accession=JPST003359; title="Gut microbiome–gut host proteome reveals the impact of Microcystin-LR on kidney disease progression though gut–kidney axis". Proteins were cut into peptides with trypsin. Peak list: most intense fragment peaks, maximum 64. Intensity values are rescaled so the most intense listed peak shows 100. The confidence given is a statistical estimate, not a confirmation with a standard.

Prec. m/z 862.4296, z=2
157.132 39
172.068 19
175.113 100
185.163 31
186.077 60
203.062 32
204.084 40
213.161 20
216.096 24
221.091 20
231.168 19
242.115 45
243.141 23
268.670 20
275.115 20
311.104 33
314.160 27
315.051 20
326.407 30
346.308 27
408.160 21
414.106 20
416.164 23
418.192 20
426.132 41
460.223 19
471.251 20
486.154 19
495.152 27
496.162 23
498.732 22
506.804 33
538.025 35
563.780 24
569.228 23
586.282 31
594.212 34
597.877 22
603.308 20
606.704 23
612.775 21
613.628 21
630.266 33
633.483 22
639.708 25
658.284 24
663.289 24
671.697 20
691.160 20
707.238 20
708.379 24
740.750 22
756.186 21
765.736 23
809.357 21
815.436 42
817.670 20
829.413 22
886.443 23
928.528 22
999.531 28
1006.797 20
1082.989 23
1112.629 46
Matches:
1. M[Oxidation]YDSVLALPAATQATR: 0.90
Modified residues: oxidation on M1 | Calculated monoisotopic mass: 1722.8611 Da | Precursor error: -9.5 ppm | Bonds covered: 7 of 15 | Order not shown by the fragments: M1-Y2, S4-V5, P9-T15
Identified fragments: y1 175.113 | b2 311.104 | b3 426.132 | b4-18 495.152 | b5-18 594.212 | y8 815.436 | y9 928.528 | y10 999.531 | y11 1112.629